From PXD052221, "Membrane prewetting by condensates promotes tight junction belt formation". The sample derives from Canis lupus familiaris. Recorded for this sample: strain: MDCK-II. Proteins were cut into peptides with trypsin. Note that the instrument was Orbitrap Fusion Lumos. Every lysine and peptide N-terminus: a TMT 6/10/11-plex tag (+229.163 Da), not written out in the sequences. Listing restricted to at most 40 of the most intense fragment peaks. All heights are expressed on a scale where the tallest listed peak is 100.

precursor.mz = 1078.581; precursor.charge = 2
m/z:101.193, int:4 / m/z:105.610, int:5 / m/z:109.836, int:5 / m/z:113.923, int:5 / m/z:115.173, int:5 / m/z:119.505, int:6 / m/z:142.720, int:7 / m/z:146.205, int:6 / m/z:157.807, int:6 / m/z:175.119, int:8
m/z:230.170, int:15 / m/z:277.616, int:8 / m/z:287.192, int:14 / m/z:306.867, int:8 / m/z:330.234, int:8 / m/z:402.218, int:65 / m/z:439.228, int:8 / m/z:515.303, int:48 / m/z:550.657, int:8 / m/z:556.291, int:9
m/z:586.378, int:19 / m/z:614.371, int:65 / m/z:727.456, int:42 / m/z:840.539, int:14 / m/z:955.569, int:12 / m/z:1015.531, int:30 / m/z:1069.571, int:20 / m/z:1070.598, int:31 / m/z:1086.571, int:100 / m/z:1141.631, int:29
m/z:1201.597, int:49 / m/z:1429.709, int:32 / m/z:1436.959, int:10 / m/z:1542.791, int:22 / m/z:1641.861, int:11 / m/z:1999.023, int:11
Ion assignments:
175.119 y1
1015.531 y9
1086.571 y10
1201.597 y11
1429.709 y13
1542.791 y14
1641.861 y15
287.192 b1
402.218 b2
515.303 b3
614.371 b4
727.456 b5
840.539 b6
955.569 b7
1070.598 b8
1141.631 b9
586.378 a4
1069.571 p-H2O++
230.170 cleaved tag
Top hit: GDLVILDDAPTASWLQGR [99%]
Modifications: only the fixed ones
Formula: C93[13C]4H155N24[15N]O30
Calculated mass: 2155.1476 Da
Share of listed intensity explained: 84%
Bond coverage: 10 of 17
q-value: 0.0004
Measured neutral mass: 2155.147 Da